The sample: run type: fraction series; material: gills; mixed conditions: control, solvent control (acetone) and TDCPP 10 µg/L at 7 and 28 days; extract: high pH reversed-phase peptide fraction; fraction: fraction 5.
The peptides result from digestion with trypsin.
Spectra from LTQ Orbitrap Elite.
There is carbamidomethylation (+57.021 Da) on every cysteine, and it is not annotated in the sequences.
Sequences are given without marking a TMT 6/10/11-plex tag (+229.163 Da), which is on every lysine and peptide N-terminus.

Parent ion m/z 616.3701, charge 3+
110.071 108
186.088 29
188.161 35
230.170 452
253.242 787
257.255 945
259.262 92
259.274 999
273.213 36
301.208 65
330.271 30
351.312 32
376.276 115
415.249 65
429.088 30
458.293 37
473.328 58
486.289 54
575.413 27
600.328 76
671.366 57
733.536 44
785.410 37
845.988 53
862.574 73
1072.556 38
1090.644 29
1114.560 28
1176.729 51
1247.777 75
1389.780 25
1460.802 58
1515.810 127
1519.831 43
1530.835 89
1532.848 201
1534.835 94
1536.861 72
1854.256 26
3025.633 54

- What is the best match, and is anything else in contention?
  * ANANANSLEKK	99%

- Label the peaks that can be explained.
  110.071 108 [unassigned]
186.088 29 [unassigned]
188.161 35 [unassigned]
230.170 452 [tag ion]
253.242 787 [unassigned]
257.255 945 [unassigned]
259.262 92 [unassigned]
259.274 999 [unassigned]
273.213 36 [a1]
301.208 65 [b1]
330.271 30 [unassigned]
351.312 32 [unassigned]
376.276 115 [y1]
415.249 65 [b2]
429.088 30 [unassigned]
458.293 37 [a3]
473.328 58 [unassigned]
486.289 54 [b3]
575.413 27 [unassigned]
600.328 76 [b4]
671.366 57 [b5]
733.536 44 [y2]
785.410 37 [b6]
845.988 53 [unassigned]
862.574 73 [y3]
1072.556 38 [unassigned]
1090.644 29 [unassigned]
1114.560 28 [b9]
1176.729 51 [y6]
1247.777 75 [y7]
1389.780 25 [unassigned]
1460.802 58 [unassigned]
1515.810 127 [unassigned]
1519.831 43 [unassigned]
1530.835 89 [unassigned]
1532.848 201 [unassigned]
1534.835 94 [unassigned]
1536.861 72 [unassigned]
1854.256 26 [unassigned]
3025.633 54 [unassigned]

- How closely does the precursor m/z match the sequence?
  Expected m/z 616.3700; deviation +0.2 ppm.

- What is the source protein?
  Myosin heavy chain 6/7 (MGAL_10B051510, A0A8B6GIC2), residues 1437 to 1447; the same sequence is also encoded elsewhere (other genes: 2).

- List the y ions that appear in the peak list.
  y1, y2, y3, y6 and y7.

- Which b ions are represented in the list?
  b1, b2, b3, b4, b5, b6 and b9.